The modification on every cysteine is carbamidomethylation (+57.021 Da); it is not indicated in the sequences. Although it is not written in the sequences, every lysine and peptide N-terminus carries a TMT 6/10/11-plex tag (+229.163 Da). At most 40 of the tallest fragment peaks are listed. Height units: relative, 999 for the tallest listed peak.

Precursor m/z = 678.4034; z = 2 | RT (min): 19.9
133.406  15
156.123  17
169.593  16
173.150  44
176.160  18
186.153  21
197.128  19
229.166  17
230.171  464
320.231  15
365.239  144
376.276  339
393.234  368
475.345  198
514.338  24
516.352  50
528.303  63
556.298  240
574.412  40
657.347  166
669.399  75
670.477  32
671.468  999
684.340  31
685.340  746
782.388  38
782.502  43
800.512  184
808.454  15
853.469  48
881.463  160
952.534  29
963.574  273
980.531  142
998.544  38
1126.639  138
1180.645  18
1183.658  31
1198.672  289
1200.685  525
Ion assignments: 376.276 = y1 | 475.345 = y2 | 574.412 = y3 | 671.468 = y4 | 800.512 = y5 | 963.574 = y6 | 393.234 = b1 | 556.298 = b2 | 685.340 = b3 | 782.388 = b4 | 881.463 = b5 | 980.531 = b6 | 782.502 = y5-H2O | 365.239 = a1 | 528.303 = a2 | 657.347 = a3 | 853.469 = a5 | 952.534 = a6 | 669.399 = parent-H2O 2+ | 197.128 = int. PV | 230.171 = whole tag
Proposed peptide: YYEPVVK [0.99]
Molecular formula: C60[13C]8H104N10[15N]2O16; Precursor mass error: +1.5 ppm; Share of listed intensity explained: 78%; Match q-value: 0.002; Protein match: Uncharacterized protein (CHLRE_07g342200v5, A8ITN7); Location: 472-478; Organism: Chlamydomonas reinhardtii; Precursor neutral mass: 1354.792 Da; Residues whose order the peaks leave open: none

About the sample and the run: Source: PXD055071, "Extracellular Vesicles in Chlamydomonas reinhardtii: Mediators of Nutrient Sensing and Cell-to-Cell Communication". Species: Chlamydomonas reinhardtii. Experimental condition: material: extracellular vesicles from culture medium. Proteins were digested with trypsin. Spectra were acquired by HCD fragmentation; the instrument was Orbitrap Fusion.